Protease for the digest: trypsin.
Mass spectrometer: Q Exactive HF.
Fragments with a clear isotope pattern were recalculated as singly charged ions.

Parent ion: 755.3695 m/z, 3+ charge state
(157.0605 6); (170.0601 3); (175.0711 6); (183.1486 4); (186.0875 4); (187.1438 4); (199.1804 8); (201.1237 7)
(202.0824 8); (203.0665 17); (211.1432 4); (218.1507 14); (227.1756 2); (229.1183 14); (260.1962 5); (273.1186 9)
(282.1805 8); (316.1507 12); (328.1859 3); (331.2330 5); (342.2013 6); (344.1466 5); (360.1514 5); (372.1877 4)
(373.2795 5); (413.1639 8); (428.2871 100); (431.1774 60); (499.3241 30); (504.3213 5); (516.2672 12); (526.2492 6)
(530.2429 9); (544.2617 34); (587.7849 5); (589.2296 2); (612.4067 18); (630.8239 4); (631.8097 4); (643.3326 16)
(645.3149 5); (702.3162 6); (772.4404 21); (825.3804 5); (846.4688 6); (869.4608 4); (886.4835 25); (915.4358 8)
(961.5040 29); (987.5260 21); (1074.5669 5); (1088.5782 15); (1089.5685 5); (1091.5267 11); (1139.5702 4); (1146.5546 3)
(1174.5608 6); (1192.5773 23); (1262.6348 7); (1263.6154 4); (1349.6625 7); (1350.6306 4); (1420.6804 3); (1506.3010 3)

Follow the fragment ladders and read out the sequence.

The neutral mass is 2263.087 Da for the 3+ precursor at m/z 755.3695.

From the C-terminus, the y series, with water plus one proton (19.018) as its origin:
y2 218.1507: +199.1329 = tentatively A + K, order unknown
y3 331.2330: +113.0823 = L/I
y4 428.2871: +97.0541 = P
y5 499.3241: +71.0370 = A
y6 612.4067: +113.0826 = L/I
y7 772.4404: +160.0337 = C(+57.02)
y8 886.4835: +114.0431 = N
y9 987.5260: +101.0425 = T
y10 1088.5782: +101.0522 = T
y 1262.6348: +174.0566 = tentatively S + S
y 1349.6625: +87.0277 = S
y 1420.6804: +71.0179 = A
What is left from the last y ion to MH+: 843.41 = a gap that this step does not resolve

b ions, from the N-terminus, starting at a proton (1.007):
b2 203.0665: +202.0592 = tentatively A + M, or D + S, order unknown
b3 316.1507: +113.0842 = L/I
b4 431.1774: +115.0267 = D
b5 544.2617: +113.0843 = L/I
b6 643.3326: +99.0709 = V
b 915.4358: +272.1032 = a gap that this step does not resolve

The complement of y 1420.6804 lies 201.09 from b 643.3326: tentatively N + S, order unknown

These steps get as far as <202.0592>LDLV<201.09>AS<174.0566>TTNC[Carbamidomethyl]LAPL<199.1329>, leaving the gaps open. Read L as L or I.

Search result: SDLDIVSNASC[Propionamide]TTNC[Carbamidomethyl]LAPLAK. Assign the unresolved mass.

- SD: calculated 202.059, observed 202.0592
- SN: calculated 201.075, observed 201.09
- C[Propionamide]: calculated 174.046, observed 174.0566
- AK: calculated 199.132, observed 199.1329
The whole peptide comes to 2263.082 Da, against 2263.087 measured.

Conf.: 0.90
Explained peaks: y4 = 428.2871, b4 = 431.1774, b5 = 544.2617, y5 = 499.3241, y8 = 886.4835, y7 = 772.4404, y9 = 987.5260, y6 = 612.4067, b2 = 203.0665, b6 = 643.3326, y10 = 1088.5782, y2 = 218.1507, int. DL = 229.1183, b3 = 316.1507, a5 = 516.2672, int. SNA = 273.1186, b4-H2O = 413.1639, b9 = 915.4358, int. SN = 202.0824, int. LAP = 282.1805, y12 = 1349.6625, y2-NH3 = 201.1237, y11 = 1262.6348, a2 = 175.0711, int. LDI = 342.2013, b5-H2O = 526.2492, int. SNAS = 360.1514, int. DLD = 344.1466, y3 = 331.2330, int. NA = 186.0875, int. PL-CO = 183.1486, int. VSNA = 372.1877, int. PL = 211.1432, y11(2+) = 631.8097, y8-NH3 = 869.4608, int. DIV = 328.1859, y13 = 1420.6804